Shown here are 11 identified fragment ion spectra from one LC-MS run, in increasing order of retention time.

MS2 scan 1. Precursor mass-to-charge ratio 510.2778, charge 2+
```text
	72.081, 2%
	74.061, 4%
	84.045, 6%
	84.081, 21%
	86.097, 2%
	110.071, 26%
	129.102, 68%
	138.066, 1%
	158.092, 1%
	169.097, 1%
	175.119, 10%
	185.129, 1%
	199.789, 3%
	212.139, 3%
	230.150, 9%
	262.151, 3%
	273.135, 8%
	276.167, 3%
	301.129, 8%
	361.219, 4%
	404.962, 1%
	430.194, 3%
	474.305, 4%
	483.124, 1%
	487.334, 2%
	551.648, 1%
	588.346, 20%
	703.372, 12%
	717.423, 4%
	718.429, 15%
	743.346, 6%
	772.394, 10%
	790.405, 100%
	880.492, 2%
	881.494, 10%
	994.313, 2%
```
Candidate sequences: {"TKSDNLVSR": 0.99}
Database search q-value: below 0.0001
Organism: Schistosoma mansoni
Matched peaks: 72.081 = immonium V, 74.061 = a1, 84.081 = immonium K-NH3, 86.097 = immonium L/I, 158.092 = y1-NH3, 175.119 = y1, 212.139 = b2-H2O, 230.150 = b2, 262.151 = y2, 361.219 = y3, 430.194 = internal-SDNL, 474.305 = y4, 588.346 = y5, 703.372 = y6, 772.394 = y7-H2O, 790.405 = y7

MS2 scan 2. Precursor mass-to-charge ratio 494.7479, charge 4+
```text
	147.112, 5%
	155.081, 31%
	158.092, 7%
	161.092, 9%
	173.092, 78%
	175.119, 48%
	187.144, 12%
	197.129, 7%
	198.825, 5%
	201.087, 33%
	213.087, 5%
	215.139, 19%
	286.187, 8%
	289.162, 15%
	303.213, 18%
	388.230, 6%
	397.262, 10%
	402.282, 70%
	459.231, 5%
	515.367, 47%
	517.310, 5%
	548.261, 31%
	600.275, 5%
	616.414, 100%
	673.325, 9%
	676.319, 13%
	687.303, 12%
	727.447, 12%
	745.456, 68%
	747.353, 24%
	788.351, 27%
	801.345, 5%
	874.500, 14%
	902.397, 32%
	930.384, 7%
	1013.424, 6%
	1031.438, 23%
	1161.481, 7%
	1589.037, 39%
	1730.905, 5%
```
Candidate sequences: {"AETSNRVDDNEETIVKR": 0.99}
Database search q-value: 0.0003
Matched peaks: 158.092 = y1-NH3, 173.092 = a2, 175.119 = y1, 187.144 = internal-TI-CO, 197.129 = internal-TI-H2O, 201.087 = b2, 215.139 = internal-TI, 286.187 = y2-NH3, 303.213 = y2, 402.282 = y3, 459.231 = internal-TSNR, 515.367 = y4, 616.414 = y5, 727.447 = y6-H2O, 745.456 = y6, 874.500 = y7

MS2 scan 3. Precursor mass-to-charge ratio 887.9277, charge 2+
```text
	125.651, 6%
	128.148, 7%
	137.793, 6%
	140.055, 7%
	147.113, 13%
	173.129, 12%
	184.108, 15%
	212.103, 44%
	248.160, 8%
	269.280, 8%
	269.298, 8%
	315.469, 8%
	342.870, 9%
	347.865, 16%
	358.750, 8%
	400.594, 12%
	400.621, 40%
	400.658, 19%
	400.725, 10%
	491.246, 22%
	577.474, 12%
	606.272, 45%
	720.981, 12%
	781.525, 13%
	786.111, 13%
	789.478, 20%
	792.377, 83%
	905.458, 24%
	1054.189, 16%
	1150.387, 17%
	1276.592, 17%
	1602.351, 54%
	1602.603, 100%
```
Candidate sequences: {"VTPNSENQLSVDNETK": 0.90}
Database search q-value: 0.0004
Organism: Schistosoma mansoni
Matched peaks: 147.113 = y1, 173.129 = a2, 248.160 = y2, 491.246 = y4, 606.272 = y5, 792.377 = y7, 905.458 = y8, 1276.592 = y11

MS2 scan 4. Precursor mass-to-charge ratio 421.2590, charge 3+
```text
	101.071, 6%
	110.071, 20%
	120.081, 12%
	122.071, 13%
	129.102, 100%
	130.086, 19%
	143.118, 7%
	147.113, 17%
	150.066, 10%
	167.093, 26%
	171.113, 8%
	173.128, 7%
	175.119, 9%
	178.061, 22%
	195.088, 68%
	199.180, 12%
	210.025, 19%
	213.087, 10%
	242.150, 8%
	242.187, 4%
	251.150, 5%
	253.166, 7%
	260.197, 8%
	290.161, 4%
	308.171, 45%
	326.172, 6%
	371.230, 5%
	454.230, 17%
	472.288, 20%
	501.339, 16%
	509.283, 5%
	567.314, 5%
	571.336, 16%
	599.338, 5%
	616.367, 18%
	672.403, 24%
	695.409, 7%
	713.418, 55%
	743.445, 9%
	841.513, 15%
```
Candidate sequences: {"GHLIKPDLQLK": 0.99}
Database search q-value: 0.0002
Organism: Schistosoma mansoni
Matched peaks: 101.071 = immonium Q, 110.071 = immonium H, 129.102 = y1-H2O, 130.086 = y1-NH3, 147.113 = y1, 167.093 = a2, 195.088 = b2, 213.087 = internal-PD, 242.150 = internal-LQ, 242.187 = y2-H2O, 251.150 = internal-HL, 260.197 = y2, 290.161 = b3-H2O, 308.171 = b3, 326.172 = internal-PDL, 371.230 = y3-NH3, 454.230 = internal-PDLQ, 501.339 = y4, 567.314 = internal-PDLQL, 599.338 = y5-NH3, 616.367 = y5, 695.409 = y6-H2O, 713.418 = y6, 841.513 = y7

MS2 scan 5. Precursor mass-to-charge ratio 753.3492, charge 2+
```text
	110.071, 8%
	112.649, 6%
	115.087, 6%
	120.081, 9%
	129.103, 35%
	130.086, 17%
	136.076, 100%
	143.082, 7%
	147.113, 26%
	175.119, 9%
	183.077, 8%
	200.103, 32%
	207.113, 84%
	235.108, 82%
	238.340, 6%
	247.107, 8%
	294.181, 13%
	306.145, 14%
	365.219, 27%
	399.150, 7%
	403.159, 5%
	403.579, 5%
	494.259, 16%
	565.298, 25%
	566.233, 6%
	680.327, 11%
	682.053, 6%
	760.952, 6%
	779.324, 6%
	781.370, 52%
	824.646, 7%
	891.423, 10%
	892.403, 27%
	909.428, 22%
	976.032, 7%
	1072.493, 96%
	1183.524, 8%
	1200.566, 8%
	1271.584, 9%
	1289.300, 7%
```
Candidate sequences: {"YAAQYQTDAEAFK": 0.99}
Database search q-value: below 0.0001
Organism: Schistosoma mansoni
Matched peaks: 115.087 = internal-AA-CO, 120.081 = immonium F, 129.103 = y1-H2O, 130.086 = y1-NH3, 136.076 = immonium Y, 143.082 = internal-AA, 147.113 = y1, 200.103 = internal-AQ, 207.113 = a2, 235.108 = b2, 294.181 = y2, 306.145 = b3, 365.219 = y3, 494.259 = y4, 565.298 = y5, 680.327 = y6, 781.370 = y7, 891.423 = y8-H2O, 892.403 = y8-NH3, 909.428 = y8, 1072.493 = y9, 1183.524 = y10-NH3, 1200.566 = y10, 1271.584 = y11

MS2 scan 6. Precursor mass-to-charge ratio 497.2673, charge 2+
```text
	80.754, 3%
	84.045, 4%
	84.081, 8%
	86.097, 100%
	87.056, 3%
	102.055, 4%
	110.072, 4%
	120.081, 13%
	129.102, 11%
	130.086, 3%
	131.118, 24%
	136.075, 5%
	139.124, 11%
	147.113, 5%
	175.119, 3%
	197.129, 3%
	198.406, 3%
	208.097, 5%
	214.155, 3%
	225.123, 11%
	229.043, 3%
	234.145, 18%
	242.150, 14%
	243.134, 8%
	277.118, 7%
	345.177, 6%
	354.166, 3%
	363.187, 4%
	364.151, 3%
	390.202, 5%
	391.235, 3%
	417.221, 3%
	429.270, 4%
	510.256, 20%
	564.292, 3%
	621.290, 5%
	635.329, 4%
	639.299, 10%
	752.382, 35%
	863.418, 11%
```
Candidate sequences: {"LQLEFESK": 0.99}
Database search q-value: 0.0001
Organism: Schistosoma mansoni
Matched peaks: 84.045 = immonium E-H2O, 84.081 = immonium K-NH3, 86.097 = immonium L/I, 102.055 = immonium E, 120.081 = immonium F, 129.102 = y1-H2O, 130.086 = y1-NH3, 147.113 = y1, 214.155 = a2, 225.123 = b2-NH3, 234.145 = y2, 242.150 = b2, 243.134 = internal-LE, 277.118 = internal-EF, 345.177 = y3-H2O, 363.187 = y3, 364.151 = internal-FES, 390.202 = internal-LEF, 510.256 = y4, 621.290 = y5-H2O, 639.299 = y5, 752.382 = y6, 863.418 = y7-NH3

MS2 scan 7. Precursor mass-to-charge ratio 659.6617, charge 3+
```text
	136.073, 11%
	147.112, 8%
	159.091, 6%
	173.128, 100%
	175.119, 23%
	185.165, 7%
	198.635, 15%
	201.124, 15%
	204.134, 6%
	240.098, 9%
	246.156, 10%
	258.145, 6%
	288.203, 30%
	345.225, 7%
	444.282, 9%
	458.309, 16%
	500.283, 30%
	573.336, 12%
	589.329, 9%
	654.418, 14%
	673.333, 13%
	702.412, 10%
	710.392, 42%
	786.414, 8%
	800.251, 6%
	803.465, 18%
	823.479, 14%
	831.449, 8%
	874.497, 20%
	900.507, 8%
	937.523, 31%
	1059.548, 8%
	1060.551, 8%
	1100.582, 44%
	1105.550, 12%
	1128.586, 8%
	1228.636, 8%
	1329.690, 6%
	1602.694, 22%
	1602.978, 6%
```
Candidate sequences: {"SIGSSTDTQYNIHDLVAR": 0.99}
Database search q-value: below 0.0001
Matched peaks: 173.128 = a2, 175.119 = y1, 201.124 = b2, 246.156 = y2, 258.145 = b3, 345.225 = y3, 458.309 = y4, 573.336 = y5, 710.392 = y6, 823.479 = y7, 937.523 = y8, 1100.582 = y9, 1228.636 = y10, 1329.690 = y11

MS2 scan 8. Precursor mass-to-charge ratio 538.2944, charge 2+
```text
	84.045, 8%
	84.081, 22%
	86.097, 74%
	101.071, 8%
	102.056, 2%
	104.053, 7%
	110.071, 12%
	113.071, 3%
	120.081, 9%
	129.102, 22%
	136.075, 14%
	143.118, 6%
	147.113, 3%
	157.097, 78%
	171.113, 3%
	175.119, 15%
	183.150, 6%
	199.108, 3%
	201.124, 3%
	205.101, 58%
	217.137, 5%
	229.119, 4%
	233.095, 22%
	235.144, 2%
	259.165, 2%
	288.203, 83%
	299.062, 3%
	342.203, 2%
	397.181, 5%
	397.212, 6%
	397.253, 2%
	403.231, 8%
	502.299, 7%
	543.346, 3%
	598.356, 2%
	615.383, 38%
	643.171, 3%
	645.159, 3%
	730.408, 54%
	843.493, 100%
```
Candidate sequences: {"TMLDLVDLR": 0.99}
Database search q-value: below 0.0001
Matched peaks: 86.097 = immonium L/I, 104.053 = immonium M, 175.119 = y1, 201.124 = internal-LD-CO, 205.101 = a2, 229.119 = internal-LD, 233.095 = b2, 288.203 = y2, 342.203 = internal-LDL, 403.231 = y3, 502.299 = y4, 598.356 = y5-NH3, 615.383 = y5, 730.408 = y6, 843.493 = y7

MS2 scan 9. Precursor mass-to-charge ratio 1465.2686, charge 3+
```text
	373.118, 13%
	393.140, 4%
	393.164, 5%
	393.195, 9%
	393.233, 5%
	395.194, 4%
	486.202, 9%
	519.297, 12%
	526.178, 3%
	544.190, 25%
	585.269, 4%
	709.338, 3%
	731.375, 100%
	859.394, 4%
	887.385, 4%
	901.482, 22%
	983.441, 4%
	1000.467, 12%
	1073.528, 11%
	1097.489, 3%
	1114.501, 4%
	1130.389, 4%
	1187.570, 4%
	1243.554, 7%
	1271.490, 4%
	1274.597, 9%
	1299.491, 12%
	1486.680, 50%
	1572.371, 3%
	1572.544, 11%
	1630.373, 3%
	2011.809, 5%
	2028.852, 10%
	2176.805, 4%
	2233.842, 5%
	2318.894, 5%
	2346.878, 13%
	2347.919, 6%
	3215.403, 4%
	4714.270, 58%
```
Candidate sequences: {"QDSDRDGILNEFDDDDDNDGIPDSEDPDSNGDGIPDC(cam)IVK": 0.90}
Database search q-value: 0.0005
Matched peaks: 373.118 = internal-PDC(cam), 486.202 = internal-IPDC(cam), 519.297 = y4, 544.190 = internal-PDSED, 585.269 = internal-PDC(cam)IV, 731.375 = y6, 859.394 = a8, 887.385 = b8, 901.482 = y8, 983.441 = b9-NH3, 1000.467 = b9, 1073.528 = y10, 1097.489 = b10-NH3, 1114.501 = b10, 1187.570 = y11, 1243.554 = b11, 1274.597 = y12, 1486.680 = y14, 2176.805 = b19-H2O, 2233.842 = b20-H2O, 2347.919 = b21-NH3

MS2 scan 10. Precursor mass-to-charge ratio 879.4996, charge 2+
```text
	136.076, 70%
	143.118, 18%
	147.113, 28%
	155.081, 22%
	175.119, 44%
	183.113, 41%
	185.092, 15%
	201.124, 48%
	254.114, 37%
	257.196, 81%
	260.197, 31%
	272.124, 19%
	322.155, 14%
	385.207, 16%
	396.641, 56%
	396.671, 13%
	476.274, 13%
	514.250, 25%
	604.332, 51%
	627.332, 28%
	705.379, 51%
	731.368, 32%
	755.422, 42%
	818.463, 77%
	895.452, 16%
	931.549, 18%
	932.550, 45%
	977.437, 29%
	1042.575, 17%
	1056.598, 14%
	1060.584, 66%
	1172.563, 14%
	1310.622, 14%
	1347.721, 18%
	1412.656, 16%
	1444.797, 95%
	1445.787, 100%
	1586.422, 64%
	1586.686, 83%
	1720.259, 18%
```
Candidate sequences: {"VTIPSSLEILTGATDIK": 0.99}
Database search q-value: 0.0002
Organism: Schistosoma mansoni
Matched peaks: 147.113 = y1, 183.113 = b2-H2O, 201.124 = b2, 254.114 = internal-PSS-H2O, 260.197 = y2, 272.124 = internal-PSS, 385.207 = internal-IPSS, 476.274 = y4, 514.250 = internal-PSSLE, 604.332 = y6, 627.332 = internal-PSSLEI, 705.379 = y7, 818.463 = y8, 931.549 = y9, 1042.575 = y10-H2O, 1060.584 = y10, 1444.797 = y14

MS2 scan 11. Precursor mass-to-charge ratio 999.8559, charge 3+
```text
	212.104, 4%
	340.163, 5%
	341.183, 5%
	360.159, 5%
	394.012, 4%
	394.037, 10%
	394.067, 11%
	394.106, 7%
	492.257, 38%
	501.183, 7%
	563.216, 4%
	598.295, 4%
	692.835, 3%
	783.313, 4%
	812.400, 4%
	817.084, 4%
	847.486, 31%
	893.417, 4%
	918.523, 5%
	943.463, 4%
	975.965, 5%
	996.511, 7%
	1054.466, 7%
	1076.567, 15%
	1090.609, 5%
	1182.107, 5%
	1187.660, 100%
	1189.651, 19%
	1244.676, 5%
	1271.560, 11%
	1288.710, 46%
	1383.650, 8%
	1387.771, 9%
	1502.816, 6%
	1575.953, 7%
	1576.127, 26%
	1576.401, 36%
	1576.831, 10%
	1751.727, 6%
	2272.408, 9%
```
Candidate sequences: {"IPYTHVDVAGSAGDINVTPTAAPLLMFAR": 0.90}
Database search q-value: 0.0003
Matched peaks: 341.183 = internal-PTAA, 598.295 = internal-PYTHV, 847.486 = y7, 918.523 = y8, 996.511 = b9, 1090.609 = y10, 1187.660 = y11, 1288.710 = y12, 1383.650 = b14, 1387.771 = y13

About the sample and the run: Taxonomy: Schistosoma mansoni. The sample: material: esophageal fragment; time: adult, 45 days after mouse infection. Proteins were proteolysed with trypsin.